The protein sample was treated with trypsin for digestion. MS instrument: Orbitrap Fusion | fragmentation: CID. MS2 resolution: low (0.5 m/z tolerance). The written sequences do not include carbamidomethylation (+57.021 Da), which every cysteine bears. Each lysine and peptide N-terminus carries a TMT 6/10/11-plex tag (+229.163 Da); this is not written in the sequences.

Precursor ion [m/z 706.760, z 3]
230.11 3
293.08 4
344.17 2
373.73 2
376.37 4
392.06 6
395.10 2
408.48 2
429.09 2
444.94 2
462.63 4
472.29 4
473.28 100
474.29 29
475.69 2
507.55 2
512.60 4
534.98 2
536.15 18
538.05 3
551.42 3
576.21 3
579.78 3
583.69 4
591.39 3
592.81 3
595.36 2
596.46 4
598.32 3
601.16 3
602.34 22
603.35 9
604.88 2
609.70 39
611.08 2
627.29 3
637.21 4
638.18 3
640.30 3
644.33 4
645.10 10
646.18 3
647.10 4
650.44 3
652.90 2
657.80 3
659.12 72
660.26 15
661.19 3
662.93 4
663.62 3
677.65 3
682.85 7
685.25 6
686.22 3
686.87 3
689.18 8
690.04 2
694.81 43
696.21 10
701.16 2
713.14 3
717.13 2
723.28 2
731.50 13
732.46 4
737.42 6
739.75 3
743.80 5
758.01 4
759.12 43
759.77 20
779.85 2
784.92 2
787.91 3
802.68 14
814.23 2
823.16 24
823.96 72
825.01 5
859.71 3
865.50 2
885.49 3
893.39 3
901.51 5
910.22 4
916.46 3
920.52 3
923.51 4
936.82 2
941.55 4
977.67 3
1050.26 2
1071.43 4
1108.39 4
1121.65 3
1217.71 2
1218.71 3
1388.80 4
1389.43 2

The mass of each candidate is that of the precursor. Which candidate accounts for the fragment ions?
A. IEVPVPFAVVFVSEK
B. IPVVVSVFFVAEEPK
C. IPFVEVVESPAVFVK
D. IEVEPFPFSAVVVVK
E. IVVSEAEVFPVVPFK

Option B.

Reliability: 99%
Identified fragments: {"y1": 376.37, "y2": 473.28, "y2 iso1": 474.29, "b8++": 536.15, "y3": 602.34, "y3 iso1": 603.35, "b9++": 609.70, "b10++": 659.12, "b11++": 694.81, "y4": 731.50, "y4 iso1": 732.46, "b5": 737.42, "b12++": 759.12, "y5": 802.68, "b13++": 823.96, "y6": 901.51, "b7": 923.51, "b9": 1217.71}